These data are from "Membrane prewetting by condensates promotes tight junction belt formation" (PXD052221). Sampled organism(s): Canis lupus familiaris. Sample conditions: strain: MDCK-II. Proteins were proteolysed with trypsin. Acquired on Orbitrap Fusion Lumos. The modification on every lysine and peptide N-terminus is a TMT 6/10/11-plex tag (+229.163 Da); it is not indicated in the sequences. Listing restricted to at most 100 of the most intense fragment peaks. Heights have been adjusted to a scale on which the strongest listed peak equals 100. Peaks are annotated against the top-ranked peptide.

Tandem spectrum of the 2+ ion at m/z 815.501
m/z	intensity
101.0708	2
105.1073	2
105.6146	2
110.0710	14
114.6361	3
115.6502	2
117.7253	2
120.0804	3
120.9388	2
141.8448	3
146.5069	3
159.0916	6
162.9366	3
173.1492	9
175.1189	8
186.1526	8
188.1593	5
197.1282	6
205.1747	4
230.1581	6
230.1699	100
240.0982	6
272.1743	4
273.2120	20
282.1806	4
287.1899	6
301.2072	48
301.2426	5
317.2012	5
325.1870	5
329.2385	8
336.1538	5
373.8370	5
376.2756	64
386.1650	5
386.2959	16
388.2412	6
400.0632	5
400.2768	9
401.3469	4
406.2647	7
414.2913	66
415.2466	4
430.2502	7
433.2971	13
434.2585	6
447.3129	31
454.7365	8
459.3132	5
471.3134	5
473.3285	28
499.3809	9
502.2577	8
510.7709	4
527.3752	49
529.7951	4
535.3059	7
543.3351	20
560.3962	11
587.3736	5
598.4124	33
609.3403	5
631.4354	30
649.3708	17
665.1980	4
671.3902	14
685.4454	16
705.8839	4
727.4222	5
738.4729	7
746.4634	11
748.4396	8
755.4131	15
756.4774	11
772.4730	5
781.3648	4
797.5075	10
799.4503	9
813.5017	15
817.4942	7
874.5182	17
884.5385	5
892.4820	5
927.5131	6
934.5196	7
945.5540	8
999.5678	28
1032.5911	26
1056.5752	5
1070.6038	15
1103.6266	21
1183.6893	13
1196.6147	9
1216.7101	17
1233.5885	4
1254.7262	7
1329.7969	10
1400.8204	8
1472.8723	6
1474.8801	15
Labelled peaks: 376.2756 y1; 447.3129 y2; 560.3962 y3; 631.4354 y4; 746.4634 y5; 817.4942 y6; 874.5182 y7; 945.5540 y8; 1032.5911 y9; 1103.6266 y10; 1216.7101 y11; 1329.7969 y12; 301.2072 b1; 414.2913 b2; 527.3752 b3; 598.4124 b4; 685.4454 b5; 756.4774 b6; 813.5017 b7; 884.5385 b8; 999.5678 b9; 1070.6038 b10; 1183.6893 b11; 1254.7262 b12; 738.4729 b6-H2O; 273.2120 a1; 386.2959 a2; 499.3809 a3; 230.1699 intact tag
Rank 1: ALIASAGADALAK, probability 0.99
Formula: C67[13C]8H130N16[15N]2O21
Intensity explained: 60%
Backbone bonds with an ion: 12 of 12
Observed mass: 1628.987 Da